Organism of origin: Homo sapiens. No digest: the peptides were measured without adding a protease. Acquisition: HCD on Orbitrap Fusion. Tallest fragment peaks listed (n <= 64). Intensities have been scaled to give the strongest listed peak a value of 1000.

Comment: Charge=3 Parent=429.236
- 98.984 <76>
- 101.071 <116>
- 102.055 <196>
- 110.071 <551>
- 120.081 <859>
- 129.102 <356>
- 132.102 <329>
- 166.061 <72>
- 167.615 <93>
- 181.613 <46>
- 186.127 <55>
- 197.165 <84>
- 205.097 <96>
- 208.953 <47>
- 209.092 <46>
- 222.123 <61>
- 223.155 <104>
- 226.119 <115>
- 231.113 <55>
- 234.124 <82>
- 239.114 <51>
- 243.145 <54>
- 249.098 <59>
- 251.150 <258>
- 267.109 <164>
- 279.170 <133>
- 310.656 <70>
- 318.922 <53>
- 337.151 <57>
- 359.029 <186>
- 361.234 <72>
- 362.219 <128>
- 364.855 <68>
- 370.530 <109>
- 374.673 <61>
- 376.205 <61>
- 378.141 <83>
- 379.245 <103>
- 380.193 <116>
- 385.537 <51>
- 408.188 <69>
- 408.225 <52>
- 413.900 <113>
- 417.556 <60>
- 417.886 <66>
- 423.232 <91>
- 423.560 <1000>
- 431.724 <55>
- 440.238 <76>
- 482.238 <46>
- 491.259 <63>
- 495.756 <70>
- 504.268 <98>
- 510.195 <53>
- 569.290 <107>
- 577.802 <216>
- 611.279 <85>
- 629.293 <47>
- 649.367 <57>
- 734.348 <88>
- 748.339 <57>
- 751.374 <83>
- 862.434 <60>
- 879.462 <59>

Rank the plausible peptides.
KLHEENKQFL 99%

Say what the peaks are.
Q immonium at 101.071; E immonium at 102.055; H immonium at 110.071; F immonium at 120.081; y1 at 132.102; b3-NH3^2 at 181.613; LH-CO internal at 223.155; HE-CO internal at 239.114; NK internal at 243.145; HE-H2O internal at 249.098; LH internal at 251.150; HE internal at 267.109; y2 at 279.170; b5-NH3^2 at 310.656; b3-H2O at 361.234; b3-NH3 at 362.219; b3 at 379.245; LHE internal at 380.193; precursor-H2O^3 at 423.232; precursor-NH3^3 at 423.560; b7-NH3^2 at 431.724; b7^2 at 440.238; b4-NH3 at 491.259; b8-NH3^2 at 495.756; b8^2 at 504.268; HEEN internal at 510.195; b9-NH3^2 at 569.290; b9^2 at 577.802; y5 at 649.367; b6-NH3 at 734.348; b6 at 751.374; b7-NH3 at 862.434; b7 at 879.462

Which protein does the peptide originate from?
Large subunit GTPase 1 homolog (LSG1, Q9H089), residues 102 to 111.